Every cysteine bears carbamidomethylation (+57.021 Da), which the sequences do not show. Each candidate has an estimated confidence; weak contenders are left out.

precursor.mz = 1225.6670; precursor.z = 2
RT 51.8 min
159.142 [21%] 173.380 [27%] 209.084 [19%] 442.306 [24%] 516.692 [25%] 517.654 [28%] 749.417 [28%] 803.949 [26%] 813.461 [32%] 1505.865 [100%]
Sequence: LGTDGPQLYPQIGLALPADLLER
Probability correct: 0.60
Peak annotations: 813.461 y7 | 1505.865 y14

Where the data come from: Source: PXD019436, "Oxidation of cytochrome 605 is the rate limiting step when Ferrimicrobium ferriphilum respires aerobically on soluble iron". Taxonomy: Ferrimicrobium acidiphilum DSM 19497. Experimental condition: strain: DSM 19497; material: cells. Proteolytic enzyme: trypsin. Note that the data were acquired on Orbitrap Fusion with HCD fragmentation.